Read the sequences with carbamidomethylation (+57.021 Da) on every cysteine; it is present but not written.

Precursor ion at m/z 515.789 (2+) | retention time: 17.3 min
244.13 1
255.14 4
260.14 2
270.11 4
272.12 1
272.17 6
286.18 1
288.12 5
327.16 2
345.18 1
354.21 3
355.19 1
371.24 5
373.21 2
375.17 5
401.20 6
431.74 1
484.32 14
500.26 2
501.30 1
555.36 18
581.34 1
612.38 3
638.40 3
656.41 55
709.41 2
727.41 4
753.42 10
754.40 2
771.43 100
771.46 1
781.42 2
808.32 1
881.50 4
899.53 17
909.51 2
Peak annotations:
  771.43 y7
  656.41 y6
  555.36 y5
  899.53 y8
  484.32 y4
  753.42 y7-H2O
  272.17 y2
  401.20 internal DTAL
  288.12 internal DTA
  375.17 b3
  371.24 y3
  270.11 internal DTA-H2O
  255.14 y2-NH3
  354.21 y3-NH3
  638.40 y6-H2O
  754.40 y7-NH3
  327.16 internal KDT-H2O
  260.14 b2
  345.18 internal KDT
  286.18 internal TAL
Proposed sequence: MKDTALVPR, probability 0.99
Share of listed intensity explained: 90% | Backbone bonds with an ion: 7 of 8

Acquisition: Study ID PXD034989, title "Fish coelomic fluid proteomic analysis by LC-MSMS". The sample was digested using trypsin. Instrument of acquisition: timsTOF Pro.